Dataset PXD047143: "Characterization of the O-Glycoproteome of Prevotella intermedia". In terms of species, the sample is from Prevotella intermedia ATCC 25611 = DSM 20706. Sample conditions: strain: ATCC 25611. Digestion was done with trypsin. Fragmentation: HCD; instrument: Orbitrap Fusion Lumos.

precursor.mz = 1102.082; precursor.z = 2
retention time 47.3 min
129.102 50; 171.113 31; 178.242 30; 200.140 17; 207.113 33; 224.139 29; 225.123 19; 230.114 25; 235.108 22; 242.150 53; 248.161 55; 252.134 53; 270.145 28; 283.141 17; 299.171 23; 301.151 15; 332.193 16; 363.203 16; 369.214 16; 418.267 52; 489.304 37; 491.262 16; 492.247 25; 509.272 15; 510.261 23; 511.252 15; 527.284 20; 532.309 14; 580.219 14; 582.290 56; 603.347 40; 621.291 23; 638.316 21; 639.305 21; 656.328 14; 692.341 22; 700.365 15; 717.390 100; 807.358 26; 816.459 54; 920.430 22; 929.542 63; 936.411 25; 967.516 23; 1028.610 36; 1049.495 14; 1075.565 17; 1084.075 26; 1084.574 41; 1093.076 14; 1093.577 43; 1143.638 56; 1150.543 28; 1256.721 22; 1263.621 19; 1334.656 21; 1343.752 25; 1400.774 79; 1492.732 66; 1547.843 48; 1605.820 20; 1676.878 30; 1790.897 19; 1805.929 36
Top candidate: (+42.01)-QVKEEFGSIDVLVNNAGITK
Confidence: 20%
Other possibilities: QVK(+42.01)EEFGSIDVLVNNAGITK (5%)
Precursor neutral mass: 2202.149 Da
Matched peaks, taking the likeliest candidate: 248.161: y2+, 418.267: y4+, 489.304: y5+, 603.347: y6+, 717.390: y7+, 816.459: y8+, 929.542: y9+, 1028.610: y10+, 1143.638: y11+, 1256.721: y12+, 1343.752: y13+, 1400.774: y14+, 1547.843: y15+, 1676.878: y16+, 1805.929: y17+, 967.516: y18++, 270.145: b2+, 527.284: b4+, 656.328: b5+, 129.102: y1-H2O+, 700.365: y7-NH3+, 252.134: b2-H2O+, 509.272: b4-H2O+, 510.261: b4-NH3+, 638.316: b5-H2O+, 639.305: b5-NH3+, 242.150: a2+, 1093.076: precursor-H2O++, 1093.577: precursor-NH3++, 171.113: int. GI